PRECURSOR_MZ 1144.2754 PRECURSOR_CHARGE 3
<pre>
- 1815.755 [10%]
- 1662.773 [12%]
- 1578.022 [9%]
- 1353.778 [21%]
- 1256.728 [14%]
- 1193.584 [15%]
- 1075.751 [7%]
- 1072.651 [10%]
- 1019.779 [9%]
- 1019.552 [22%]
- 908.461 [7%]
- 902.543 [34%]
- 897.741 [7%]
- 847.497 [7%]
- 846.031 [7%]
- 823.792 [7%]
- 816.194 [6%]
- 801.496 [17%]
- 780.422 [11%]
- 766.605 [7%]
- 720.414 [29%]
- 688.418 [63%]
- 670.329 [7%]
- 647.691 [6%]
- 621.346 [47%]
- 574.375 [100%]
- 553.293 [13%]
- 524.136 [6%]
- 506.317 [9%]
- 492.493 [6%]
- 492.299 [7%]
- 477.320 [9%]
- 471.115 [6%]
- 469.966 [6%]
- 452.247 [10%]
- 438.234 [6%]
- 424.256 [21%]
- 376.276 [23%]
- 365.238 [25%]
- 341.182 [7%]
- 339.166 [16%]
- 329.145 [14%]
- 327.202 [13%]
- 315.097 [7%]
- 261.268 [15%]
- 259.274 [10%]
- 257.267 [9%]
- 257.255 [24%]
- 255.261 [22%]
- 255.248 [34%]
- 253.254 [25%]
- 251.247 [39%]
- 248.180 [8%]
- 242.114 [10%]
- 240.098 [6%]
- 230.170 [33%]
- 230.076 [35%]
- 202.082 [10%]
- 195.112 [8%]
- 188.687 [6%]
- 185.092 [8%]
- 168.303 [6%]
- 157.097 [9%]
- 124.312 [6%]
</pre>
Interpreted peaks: 376.28 y(1) +K[+229.1629] | 477.32 y(2) +T | 574.38 y(3) +P | 688.42 y(4) +N | 801.50 y(5) +I | 902.54 y(6) +T | 1072.65 y(8) +GI | 1256.73 y(10) +PS | 1353.78 y(11) +P | 1662.77 b(14)-17 | 242.11 internal PSG | 339.17 internal PPSG | 452.25 internal PPSGI | 553.29 internal PPSGIT | 230.17 cleaved tag
Best candidate: [+229.1629]-NDVGTGSSNQVYLDIIGDPPSGITINPTK[+229.1629] (prob. 0.90)
Intensity explained: 38%; Bonds covered: 9 of 28; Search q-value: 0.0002; Precursor neutral mass: 3429.804 Da

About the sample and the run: The sample under study is from Mytilus galloprovincialis. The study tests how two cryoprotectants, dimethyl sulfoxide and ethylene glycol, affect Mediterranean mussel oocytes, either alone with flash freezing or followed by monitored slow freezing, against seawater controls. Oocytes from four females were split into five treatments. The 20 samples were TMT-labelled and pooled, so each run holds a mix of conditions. The sample: material: oocytes; multiplexed conditions: seawater control, DMSO 1.5 M, ethylene glycol 1.5 M, each cryoprotectant with flash freezing or monitored slow freezing; fraction: 5. The protease used was trypsin. The measurements were made on LTQ Orbitrap Elite.